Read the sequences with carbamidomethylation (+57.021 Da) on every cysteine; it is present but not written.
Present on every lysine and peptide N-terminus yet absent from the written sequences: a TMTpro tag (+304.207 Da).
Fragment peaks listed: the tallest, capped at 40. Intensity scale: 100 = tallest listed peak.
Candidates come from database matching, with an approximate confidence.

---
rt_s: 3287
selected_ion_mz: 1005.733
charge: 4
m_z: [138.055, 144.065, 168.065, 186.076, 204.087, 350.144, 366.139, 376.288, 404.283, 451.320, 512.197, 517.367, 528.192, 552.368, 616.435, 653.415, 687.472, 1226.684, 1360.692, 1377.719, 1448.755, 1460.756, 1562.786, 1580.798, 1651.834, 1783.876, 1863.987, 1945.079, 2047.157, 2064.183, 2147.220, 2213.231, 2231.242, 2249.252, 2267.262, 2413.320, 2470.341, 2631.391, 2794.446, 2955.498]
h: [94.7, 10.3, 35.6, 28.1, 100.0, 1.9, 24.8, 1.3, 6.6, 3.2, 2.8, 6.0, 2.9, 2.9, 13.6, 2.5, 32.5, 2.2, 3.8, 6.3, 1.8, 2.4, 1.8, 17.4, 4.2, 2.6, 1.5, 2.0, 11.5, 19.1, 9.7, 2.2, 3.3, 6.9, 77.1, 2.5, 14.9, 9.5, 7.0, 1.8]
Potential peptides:
1. VLVAPPSEEANTTK with an N-glycan of about 1956 Da, composition not settled | high
Neutral mass: 4018.903 Da
Peak assignments:
- y1, 451.320
- y2, 552.368
- y3, 653.415
- y10, 1377.719
- y11, 1448.755
- b1, 404.283
- b2, 517.367
- b3, 616.435
- b4, 687.472
- b9, 1226.684
- y10-NH3, 1360.692
- a1, 376.288
- HexNAc fragment, 138.055
- HexNAc fragment, 144.065
- HexNAc-2H2O, 168.065
- HexNAc-H2O, 186.076
- HexNAc, 204.087
- HexHexNAc, 366.139
- HexHexNAcFuc, 512.197
- Hex2HexNAc, 528.192
- Y0, 2064.183
- Y1, 2267.262
- Y1+Fuc, 2413.320
- Y2, 2470.341
- Y4, 2794.446

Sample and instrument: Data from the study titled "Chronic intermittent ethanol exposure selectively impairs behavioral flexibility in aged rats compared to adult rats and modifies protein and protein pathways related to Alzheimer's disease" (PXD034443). The specimen is from Rattus norvegicus. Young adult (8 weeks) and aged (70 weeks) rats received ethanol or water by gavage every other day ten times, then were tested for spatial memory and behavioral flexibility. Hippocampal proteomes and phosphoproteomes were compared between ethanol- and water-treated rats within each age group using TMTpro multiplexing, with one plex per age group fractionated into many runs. Sample details: material: hippocampus; time: aged (70 weeks old at start); tmt mix: ethanol gavage and water gavage rats; fraction: 2. The digest was prepared with trypsin. Mass spectrometer: Q Exactive HF.